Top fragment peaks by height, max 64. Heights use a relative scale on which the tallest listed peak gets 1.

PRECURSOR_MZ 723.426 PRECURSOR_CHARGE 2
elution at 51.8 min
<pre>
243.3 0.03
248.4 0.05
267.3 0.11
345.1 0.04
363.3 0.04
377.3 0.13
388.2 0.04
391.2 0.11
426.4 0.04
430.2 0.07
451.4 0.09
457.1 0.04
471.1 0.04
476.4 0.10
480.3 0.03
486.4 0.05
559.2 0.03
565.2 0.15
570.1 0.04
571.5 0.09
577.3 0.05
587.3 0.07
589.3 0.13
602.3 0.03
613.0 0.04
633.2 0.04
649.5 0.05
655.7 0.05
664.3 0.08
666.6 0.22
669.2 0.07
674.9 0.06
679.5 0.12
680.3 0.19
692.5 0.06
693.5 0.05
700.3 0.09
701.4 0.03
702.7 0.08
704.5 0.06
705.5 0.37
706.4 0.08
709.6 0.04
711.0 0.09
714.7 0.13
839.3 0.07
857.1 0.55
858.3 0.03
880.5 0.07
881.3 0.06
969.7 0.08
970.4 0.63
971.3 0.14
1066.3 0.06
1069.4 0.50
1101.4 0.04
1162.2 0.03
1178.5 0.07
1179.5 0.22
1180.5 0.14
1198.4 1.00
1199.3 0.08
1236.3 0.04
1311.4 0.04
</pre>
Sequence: LK[Label:13C(6)]EVLEYNALGGK[Label:13C(6)]
How sure: firm
PTMs: a heavy SILAC label on K2 and a heavy SILAC label on K13; Calculated mass: 1444.8328 Da; Intensity explained: 61%; Cleavages seen: 9 of 12; Source protein: Farnesyl pyrophosphate synthase (Fdps, Q920E5); Protein positions: 45-57; Protein's organism: Mus musculus; Neutral mass: 1444.837 Da
Peak assignments: [(267.3, "y3"), (377.3, "b3"), (451.4, "y5"), (476.4, "b4"), (565.2, "y6"), (571.5, "b5-H2O"), (589.3, "b5"), (666.6, "y12 2+"), (700.3, "b6-H2O"), (839.3, "y8-H2O"), (857.1, "y8"), (858.3, "y8 13C"), (970.4, "y9"), (971.3, "y9 13C"), (1066.3, "b9"), (1069.4, "y10"), (1179.5, "b10"), (1180.5, "b10 13C"), (1198.4, "y11"), (1199.3, "y11 13C")]

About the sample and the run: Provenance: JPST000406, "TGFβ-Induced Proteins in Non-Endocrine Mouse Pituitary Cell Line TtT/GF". The sample was sourced from Mus musculus. Sample conditions: strain: TtT/GF; material: cultured cells; silac mix: vehicle (light) and SB431542 TGFβ receptor I inhibitor (heavy); fraction: fraction 11. The digestion used trypsin. The instrument in this experiment was LTQ Orbitrap. Fragment m/z values are accurate only to about 0.5.